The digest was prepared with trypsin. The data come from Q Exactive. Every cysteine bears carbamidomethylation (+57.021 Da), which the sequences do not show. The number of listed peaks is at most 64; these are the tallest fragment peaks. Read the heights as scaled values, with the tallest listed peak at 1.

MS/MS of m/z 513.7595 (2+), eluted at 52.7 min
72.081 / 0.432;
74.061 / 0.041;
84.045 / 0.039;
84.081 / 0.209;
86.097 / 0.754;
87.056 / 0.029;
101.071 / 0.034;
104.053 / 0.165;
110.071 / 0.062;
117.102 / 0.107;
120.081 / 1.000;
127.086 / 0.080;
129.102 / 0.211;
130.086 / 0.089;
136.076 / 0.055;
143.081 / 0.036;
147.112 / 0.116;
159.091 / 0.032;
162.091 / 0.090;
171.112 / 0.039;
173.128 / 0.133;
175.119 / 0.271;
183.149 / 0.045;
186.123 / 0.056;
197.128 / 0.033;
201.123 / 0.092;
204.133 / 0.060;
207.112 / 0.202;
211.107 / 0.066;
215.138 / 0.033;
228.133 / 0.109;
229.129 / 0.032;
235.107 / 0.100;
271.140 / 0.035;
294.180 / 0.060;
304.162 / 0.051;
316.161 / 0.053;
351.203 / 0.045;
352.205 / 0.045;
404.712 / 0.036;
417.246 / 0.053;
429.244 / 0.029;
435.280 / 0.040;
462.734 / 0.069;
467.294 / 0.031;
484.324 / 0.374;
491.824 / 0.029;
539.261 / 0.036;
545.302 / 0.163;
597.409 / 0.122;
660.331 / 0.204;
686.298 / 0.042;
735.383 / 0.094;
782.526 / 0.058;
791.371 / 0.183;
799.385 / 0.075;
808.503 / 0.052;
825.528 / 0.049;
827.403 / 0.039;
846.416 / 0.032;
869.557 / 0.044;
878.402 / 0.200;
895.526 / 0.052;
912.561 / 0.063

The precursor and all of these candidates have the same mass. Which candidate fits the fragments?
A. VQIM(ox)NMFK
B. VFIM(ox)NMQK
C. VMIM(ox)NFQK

The answer is VQIM(ox)NMFK, option A. In terms of matched b and y ions, the counts are 6 for A, 1 for B and 1 for C.

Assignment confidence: fairly confident, 95%
Other contenders: VQIMNM(ox)FK (doubtful, 5%)
Interpreted peaks (first sequence): 72.08 -> Imm-V, 84.05 -> Imm-Q-17, 84.08 -> Imm-K-17, 86.10 -> Imm-L/I, 87.06 -> Imm-N, 101.07 -> Imm-Q, 104.05 -> Imm-M, 120.08 -> Imm-F, 129.10 -> y1-18, 130.09 -> y1-17, 147.11 -> y1, 211.11 -> b2-17, 228.13 -> b2, 294.18 -> y2, 539.26 -> y4, 686.30 -> y5, 735.38 -> y6-64, 799.39 -> y6